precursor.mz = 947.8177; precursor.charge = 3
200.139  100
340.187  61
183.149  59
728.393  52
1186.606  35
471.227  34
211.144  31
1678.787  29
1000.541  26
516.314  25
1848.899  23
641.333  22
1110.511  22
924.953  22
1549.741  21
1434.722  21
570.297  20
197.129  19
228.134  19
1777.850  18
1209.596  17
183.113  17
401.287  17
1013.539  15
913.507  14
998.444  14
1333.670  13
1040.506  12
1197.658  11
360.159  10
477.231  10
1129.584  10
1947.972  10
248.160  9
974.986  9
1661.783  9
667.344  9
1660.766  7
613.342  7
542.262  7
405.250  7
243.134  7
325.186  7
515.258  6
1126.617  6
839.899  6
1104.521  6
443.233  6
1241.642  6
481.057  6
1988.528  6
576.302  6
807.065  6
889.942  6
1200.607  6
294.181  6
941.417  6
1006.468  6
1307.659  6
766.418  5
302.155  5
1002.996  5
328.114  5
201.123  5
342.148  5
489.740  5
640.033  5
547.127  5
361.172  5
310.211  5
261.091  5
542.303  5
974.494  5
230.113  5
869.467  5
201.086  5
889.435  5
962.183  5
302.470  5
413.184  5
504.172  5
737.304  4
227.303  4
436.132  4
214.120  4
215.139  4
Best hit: NIPVPIEMVAVEDTFGESGKPDDLLR
Probability correct: 0.99
Alternatives: nothing close
Modified residues: none
Chemical formula: C125H201N31O42S
Precursor error: +1.6 ppm
Matched intensity: 74%
Bonds covered: 18 of 25
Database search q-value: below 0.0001
From protein: Transketolase, C-terminal subunit (CT0804, Q8KE86)
Organism: Chlorobaculum tepidum
Neutral mass: 2840.431 Da
Order not shown by the fragments: N1-I2, P5-I6, E7-M8, G19-K20, P21-D22, L24-R26
Peak identities:
y3+	401.287
y4+	516.314
y6+	728.393
y8+	913.507
y9+	1000.541
y10+	1129.584
y11+	1186.606
y12+	1333.670
y12++	667.344
y13+	1434.722
y14+	1549.741
y15+	1678.787
y15++	839.899
y16+	1777.850
y16++	889.435
y17+	1848.899
y17++	924.953
y18+	1947.972
y18++	974.494
y20++	1104.521
y22++	1209.596
y24++	1307.659
b2+	228.134
b3+	325.186
y15-H2O+	1660.766
y15-NH3+	1661.783
a2+	200.139
IP-CO internal	183.149
PV internal	197.129
IP internal	211.144
IE-CO internal	215.139
IE internal	243.134
EM internal	261.091
PVP internal	294.181
MVA internal	302.155
IPV internal	310.211
PDD internal	328.114
PIE internal	340.187
EMV-H2O internal	342.148
EMV internal	360.159
PIEM internal	471.227
PIEMV internal	570.297
PIEMVA internal	641.333
y16++ 13C	889.942

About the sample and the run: The sample is from Chlorobaculum tepidum TLS. Recorded for this sample: material: whole cell lysate; time: 40 hours post incubation. Cleavage enzyme: trypsin. Method used for fragmentation: HCD.